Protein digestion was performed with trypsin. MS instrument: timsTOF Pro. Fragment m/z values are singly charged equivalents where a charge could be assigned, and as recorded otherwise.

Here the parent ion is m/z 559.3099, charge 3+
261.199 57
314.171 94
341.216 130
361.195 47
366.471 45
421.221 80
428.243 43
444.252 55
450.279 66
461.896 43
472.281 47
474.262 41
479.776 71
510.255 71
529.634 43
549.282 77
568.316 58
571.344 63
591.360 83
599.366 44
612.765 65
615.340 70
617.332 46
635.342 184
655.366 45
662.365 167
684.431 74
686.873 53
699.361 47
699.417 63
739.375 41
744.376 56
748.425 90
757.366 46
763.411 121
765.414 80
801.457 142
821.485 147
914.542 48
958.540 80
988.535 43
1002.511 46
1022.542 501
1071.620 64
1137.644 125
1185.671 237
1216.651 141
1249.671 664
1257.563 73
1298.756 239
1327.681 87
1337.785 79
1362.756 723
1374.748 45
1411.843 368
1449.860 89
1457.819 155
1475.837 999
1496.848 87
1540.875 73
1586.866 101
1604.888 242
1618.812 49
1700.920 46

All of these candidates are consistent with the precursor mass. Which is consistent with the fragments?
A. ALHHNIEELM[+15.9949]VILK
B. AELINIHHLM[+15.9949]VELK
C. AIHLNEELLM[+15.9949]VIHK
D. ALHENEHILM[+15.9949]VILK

The answer is B. Matched b and y ion counts: 2 for A, 10 for B, 2 for C and 2 for D.

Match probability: 99%
Assignments: 314.171 = b3, 341.216 = internal LIN, 568.316 = y9(2+), 571.344 = y5-CH4SO, 617.332 = y5-H2O, 635.342 = y5, 684.431 = y6-CH4SO, 748.425 = y6, 765.414 = b13(2+), 821.485 = y7-CH4SO, 958.540 = y8-CH4SO, 1022.542 = y8, 1185.671 = y10-CH4SO, 1249.671 = y10, 1298.756 = y11-CH4SO, 1362.756 = y11, 1411.843 = y12-CH4SO, 1457.819 = y12-H2O, 1475.837 = y12, 1540.875 = y13-CH4SO, 1586.866 = y13-H2O, 1604.888 = y13